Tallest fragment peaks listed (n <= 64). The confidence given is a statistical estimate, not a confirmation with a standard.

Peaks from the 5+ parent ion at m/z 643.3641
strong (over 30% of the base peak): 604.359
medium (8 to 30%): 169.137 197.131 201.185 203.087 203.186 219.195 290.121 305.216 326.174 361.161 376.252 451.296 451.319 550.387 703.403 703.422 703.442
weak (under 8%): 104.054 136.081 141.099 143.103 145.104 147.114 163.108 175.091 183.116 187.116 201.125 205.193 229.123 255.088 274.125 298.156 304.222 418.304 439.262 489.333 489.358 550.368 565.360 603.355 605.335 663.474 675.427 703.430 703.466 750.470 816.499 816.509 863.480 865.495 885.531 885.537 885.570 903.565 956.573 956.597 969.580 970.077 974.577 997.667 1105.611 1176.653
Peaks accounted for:
104.054 → imm(M)
175.091 → internal AM-CO
201.125 → internal LS
203.087 → internal AM
274.125 → internal AMA
305.216 → tag ion
376.252 → b1
451.319 → y1
489.333 → b2
550.387 → y2
604.359 → b3
663.474 → y3
703.422 → y14+++
703.430 → b4
816.509 → b5
885.537 → b6-H2O
956.573 → b7-H2O
969.580 → y12++
970.077 → y12++ 13C
974.577 → b7
1105.611 → b8
1176.653 → b9
Top candidate: [iTRAQ8plex]-ALDVLSAMAVPVELSDK[iTRAQ8plex]DSLVK[iTRAQ8plex]
Match confidence: 0.99
Runners-up: none close
Formula: C122[13C]21H246N33[15N]3O43S | Theoretical neutral mass: 3211.8506 Da | Share of listed intensity explained: 48% | Cleavages seen: 12 of 21 | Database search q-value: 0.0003 | Measured neutral mass: 3211.784 Da

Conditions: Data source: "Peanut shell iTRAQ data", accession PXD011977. The sample is from Arachis hypogaea. Cleavage enzyme: trypsin. Instrument of acquisition: TripleTOF 5600.